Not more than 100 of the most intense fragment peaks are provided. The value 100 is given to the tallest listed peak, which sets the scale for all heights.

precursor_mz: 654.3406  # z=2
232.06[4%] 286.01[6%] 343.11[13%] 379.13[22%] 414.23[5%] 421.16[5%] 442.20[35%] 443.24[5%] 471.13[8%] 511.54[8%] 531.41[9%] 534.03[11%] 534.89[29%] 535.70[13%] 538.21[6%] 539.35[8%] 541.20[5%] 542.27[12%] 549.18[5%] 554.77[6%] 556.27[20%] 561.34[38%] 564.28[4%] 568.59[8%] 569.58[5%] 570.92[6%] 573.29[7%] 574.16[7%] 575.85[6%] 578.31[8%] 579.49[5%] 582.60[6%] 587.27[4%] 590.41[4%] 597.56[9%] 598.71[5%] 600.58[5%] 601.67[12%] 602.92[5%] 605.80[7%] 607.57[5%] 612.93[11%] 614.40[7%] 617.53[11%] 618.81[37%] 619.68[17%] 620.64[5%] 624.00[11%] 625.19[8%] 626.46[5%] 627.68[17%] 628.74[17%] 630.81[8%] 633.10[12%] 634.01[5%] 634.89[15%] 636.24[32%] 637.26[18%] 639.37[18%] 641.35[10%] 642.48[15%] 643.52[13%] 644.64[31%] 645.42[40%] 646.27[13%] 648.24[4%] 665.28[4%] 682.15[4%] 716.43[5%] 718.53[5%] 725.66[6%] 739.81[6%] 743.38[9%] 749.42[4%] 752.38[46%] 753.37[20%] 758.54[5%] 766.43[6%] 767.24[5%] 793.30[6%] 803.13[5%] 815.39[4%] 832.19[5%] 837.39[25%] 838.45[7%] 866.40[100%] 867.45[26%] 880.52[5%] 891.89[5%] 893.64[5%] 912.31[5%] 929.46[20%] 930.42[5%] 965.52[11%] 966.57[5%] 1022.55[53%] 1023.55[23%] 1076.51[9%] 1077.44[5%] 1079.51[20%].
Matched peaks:
| m/z | ion |
|---|---|
| 232.06 | y2 +GR |
| 379.13 | y3 +F |
| 542.27 | y4 +Y |
| 752.38 | y6 +PL |
| 866.40 | y7 +N |
| 965.52 | y8 +V |
| 1022.55 | y9 +G |
| 561.34 | y10++ +V |
| 343.11 | b4 |
| 442.20 | b5 +V |
| 556.27 | b6 +N |
| 766.43 | b8 +PL |
| 929.46 | b9 +Y |
| 1076.51 | b10 +F |
| 538.21 | b6-H2O |
| 636.24 | b7-NH3 |
| 749.42 | b8-NH3 |
| 414.23 | a5 |
| 645.42 | precursor-H2O++ |
| 443.24 | b5 13C |
| 637.26 | b7-NH3 13C |
| 753.37 | y6 13C |
| 867.45 | y7 13C |
| 930.42 | b9 13C |
| 966.57 | y8 13C |
| 1023.55 | y9 13C |
| 1077.44 | b10 13C |
Proposed peptides: {"DAVGVNPLYFGR": "very high"}
Calculated monoisotopic mass: 1306.6670 Da; Error: -0.3 ppm; Intensity explained: 47%; Bonds covered: 8 of 11; Residues whose order the peaks leave open: D1-A2, P7-L8, G11-R12

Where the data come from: Protease used: trypsin. The data were collected using CID fragmentation. Fragment masses are of low resolution, good to about 0.5 m/z.